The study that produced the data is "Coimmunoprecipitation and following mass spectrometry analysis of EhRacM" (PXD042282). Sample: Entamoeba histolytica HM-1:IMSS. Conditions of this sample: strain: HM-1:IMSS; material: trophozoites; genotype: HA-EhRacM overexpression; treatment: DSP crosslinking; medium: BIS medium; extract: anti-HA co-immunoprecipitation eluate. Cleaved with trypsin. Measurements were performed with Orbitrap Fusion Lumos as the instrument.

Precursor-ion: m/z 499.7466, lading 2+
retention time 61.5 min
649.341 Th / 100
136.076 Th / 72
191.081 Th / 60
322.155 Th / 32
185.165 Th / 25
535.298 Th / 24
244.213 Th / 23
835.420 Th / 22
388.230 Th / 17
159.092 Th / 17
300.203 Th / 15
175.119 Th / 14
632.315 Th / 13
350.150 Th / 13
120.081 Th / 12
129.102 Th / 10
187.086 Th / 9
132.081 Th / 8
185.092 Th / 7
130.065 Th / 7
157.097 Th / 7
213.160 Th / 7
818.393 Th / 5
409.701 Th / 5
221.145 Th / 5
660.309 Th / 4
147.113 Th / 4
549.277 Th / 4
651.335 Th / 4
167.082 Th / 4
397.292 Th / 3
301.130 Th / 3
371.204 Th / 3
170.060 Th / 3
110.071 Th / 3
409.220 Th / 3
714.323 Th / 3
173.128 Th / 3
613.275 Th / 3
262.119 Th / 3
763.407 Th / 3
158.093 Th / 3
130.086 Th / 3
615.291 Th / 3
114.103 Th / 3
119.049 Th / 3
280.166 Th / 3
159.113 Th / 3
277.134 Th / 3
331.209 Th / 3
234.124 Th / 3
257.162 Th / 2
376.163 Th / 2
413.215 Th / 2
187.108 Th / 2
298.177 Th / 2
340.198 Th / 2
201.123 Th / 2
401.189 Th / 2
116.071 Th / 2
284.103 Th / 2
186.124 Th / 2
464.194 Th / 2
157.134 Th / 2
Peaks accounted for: {"y1": 175.119, "y3": 331.209, "y4": 388.230, "y5": 535.298, "y6": 649.341, "y7": 835.420, "b2": 350.150, "b3": 464.194, "y1-NH3": 158.093, "y2-NH3": 257.162, "y4-NH3": 371.204, "y6-NH3": 632.315, "y7-NH3": 818.393, "y7-NH3++": 409.701, "a2": 322.155, "int(GV-CO)": 129.102, "int(GV)": 157.097, "int(NF-CO)": 234.124, "int(NF)": 262.119, "int(WN)": 301.130, "int(NFGG)": 376.163, "imm. F": 120.081, "imm. Y": 136.076, "imm. W": 159.092}
Candidates, best first: {"YWNFGGVR": 0.99}
Modified residues: none
Calculated monoisotopic mass: 997.4770 Da
Protein: Xaa-Pro dipeptidase (EHI_010070, C4M0S1)
Organism: Entamoeba histolytica